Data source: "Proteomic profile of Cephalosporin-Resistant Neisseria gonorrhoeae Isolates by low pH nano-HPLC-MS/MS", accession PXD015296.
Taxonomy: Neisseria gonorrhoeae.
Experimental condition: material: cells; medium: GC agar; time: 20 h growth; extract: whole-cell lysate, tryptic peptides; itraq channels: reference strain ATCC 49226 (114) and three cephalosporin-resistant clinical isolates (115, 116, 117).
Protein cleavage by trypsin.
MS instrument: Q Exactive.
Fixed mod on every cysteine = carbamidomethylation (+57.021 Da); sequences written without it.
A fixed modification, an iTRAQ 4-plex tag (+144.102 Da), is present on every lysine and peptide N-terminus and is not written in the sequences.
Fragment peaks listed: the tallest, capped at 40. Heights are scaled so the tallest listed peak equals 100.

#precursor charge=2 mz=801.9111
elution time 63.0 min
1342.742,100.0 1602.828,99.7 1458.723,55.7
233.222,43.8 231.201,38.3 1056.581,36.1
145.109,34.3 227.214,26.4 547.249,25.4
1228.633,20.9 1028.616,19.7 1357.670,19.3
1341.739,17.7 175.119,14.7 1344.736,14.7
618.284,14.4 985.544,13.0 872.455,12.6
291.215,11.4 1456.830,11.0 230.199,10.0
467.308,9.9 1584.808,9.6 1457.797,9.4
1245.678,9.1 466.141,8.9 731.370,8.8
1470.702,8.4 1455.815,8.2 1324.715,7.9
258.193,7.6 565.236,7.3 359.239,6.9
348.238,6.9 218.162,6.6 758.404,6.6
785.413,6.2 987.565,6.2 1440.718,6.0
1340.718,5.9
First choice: TEGDALQNAAEALR - 99%
Chemical formula: C63[13C]3H111N20[15N]O25
Monoisotopic mass: 1601.8131 Da
Intensity explained: 40%
Bonds covered: 7 of 13
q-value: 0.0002
Protein match: Outer membrane protein assembly factor BamE (smpA, A0A1D3EW25)
Protein positions: 104-117
Neutral mass: 1601.808 Da
Stretches of unproven order: G3-D4, Q7-E11, A12-L13
Interpreted peaks:
y1 175.119
y3 359.239
y8 872.455
y9 985.544
y10 1056.581
y12 1228.633
y13 1357.670
b4 547.249
b5 618.284
b6 731.370
a1 218.162
prec 1602.828
whole tag 145.109